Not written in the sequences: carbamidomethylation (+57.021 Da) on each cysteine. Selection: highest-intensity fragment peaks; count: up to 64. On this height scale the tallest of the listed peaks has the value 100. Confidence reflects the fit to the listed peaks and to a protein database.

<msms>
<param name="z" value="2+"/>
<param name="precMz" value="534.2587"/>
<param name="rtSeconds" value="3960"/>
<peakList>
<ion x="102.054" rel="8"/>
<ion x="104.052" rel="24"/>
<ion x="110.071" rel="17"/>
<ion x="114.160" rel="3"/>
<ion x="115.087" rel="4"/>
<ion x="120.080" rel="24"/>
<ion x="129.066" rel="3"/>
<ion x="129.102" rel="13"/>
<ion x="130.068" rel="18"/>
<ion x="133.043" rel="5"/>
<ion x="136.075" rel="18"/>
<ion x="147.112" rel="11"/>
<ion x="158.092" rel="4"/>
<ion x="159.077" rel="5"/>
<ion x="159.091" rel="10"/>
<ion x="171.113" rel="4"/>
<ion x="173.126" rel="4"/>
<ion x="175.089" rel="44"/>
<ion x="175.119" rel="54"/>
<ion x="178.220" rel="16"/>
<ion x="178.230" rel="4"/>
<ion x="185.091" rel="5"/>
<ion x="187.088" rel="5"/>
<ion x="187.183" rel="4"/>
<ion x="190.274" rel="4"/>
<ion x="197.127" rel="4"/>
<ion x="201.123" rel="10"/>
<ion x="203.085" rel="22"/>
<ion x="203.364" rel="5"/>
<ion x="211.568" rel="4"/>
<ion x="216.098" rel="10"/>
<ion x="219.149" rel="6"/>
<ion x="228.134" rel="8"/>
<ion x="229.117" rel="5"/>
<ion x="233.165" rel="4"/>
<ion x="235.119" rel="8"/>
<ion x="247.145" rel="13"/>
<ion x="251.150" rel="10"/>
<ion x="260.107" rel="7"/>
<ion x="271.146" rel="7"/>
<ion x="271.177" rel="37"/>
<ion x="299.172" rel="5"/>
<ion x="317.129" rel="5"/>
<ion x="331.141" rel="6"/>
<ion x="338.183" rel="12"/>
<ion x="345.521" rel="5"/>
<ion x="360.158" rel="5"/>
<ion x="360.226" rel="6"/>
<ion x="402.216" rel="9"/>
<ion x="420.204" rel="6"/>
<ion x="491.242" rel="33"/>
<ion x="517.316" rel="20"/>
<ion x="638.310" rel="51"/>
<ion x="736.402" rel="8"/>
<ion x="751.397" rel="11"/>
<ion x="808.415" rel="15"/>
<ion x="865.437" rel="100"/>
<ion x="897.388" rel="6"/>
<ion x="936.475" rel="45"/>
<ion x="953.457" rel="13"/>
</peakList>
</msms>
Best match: MAGGLFAMNR
Certainty: confident, 99%
PTMs: none | Monoisotopic mass: 1066.5052 Da | Mass error: -2.2 ppm | Cleavages seen: 8 of 9 | Protein: Polypeptide N-acetylgalactosaminyltransferase 11 (GALNT11, Q8NCW6) | Residues: 325-334 | Species: Homo sapiens | Observed mass: 1066.503 Da | Specificity: one end was not made by the enzyme
Peaks accounted for:
104.052,imm M
120.080,imm F
129.066,int(AG)
158.092,y_1-NH3
171.113,int(GL)
175.089,a_2
175.119,y_1
203.085,b_2
228.134,int(GGL)
260.107,b_3
299.172,int(AGGL)
317.129,b_4
420.204,y_3
491.242,y_4
638.310,y_5
751.397,y_6
808.415,y_7
865.437,y_8
936.475,y_9

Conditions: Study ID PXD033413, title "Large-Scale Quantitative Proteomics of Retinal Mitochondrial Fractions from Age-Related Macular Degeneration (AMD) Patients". Origin (species): Homo sapiens. The sample: material: retinal pigment epithelium, organelle-enriched fraction; clinical group: early AMD (Minnesota Grading System stage 2). The proteins were cleaved with trypsin. Measurements were performed with Orbitrap Fusion Lumos as the instrument.